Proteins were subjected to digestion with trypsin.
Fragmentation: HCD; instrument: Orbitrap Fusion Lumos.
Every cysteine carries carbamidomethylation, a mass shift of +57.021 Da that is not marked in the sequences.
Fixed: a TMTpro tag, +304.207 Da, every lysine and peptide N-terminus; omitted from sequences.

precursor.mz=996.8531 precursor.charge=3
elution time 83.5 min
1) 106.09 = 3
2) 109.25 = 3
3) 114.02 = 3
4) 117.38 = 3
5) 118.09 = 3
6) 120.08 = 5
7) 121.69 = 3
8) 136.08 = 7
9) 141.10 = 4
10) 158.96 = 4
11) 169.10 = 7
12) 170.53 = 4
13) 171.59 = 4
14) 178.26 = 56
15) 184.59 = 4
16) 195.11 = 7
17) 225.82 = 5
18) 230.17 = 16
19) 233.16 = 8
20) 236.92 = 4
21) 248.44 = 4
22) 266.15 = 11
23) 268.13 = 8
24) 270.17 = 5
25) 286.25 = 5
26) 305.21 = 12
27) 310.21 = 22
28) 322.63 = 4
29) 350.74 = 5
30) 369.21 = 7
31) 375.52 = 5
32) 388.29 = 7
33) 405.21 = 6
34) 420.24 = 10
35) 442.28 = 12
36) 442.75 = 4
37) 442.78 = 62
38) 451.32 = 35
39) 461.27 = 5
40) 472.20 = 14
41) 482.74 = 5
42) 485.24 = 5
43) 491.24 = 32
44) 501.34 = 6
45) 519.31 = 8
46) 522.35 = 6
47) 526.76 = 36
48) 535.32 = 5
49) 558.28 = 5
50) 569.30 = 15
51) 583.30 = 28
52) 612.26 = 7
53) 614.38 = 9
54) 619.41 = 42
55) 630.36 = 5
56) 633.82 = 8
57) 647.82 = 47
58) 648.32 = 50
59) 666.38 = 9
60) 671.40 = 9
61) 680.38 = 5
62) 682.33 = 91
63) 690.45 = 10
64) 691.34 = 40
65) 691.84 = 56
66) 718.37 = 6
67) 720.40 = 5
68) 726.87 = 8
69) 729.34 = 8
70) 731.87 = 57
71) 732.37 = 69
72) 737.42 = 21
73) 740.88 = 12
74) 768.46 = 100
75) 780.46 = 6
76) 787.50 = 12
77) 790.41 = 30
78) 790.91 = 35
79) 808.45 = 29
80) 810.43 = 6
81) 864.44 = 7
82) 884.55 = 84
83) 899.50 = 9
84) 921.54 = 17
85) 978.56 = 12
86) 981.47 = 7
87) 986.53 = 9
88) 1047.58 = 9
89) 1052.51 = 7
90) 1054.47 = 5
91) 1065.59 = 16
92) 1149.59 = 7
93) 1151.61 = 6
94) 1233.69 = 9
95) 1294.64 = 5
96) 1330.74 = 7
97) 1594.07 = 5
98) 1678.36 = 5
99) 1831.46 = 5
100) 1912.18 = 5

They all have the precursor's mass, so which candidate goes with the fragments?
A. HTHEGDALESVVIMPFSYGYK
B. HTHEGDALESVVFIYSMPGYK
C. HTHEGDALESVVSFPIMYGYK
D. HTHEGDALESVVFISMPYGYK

Final answer: B, HTHEGDALESVVFIYSMPGYK. Matching b and y ions: 16 for A, 20 for B, 16 for C and 17 for D.

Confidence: near certain, 99%
Annotated peaks:
ion	m/z
y1	451.32
y2	614.38
y3	671.40
y4	768.46
y5	899.50
y6	986.53
y7	1149.59
b1	442.28
b3	680.38
b4^2	405.21
b6	981.47
b6^2	491.24
b7	1052.51
b7^2	526.76
b8^2	583.30
b9	1294.64
b9^2	647.82
b10^2	691.34
b11^2	740.88
b12^2	790.41
b10-18^2	682.33
b11-18^2	731.87
Imm-F	120.08
Imm-Y	136.08
tag ion	305.21
b9^2+i	648.32
b10^2+i	691.84
b11-18^2+i	732.37
b12^2+i	790.91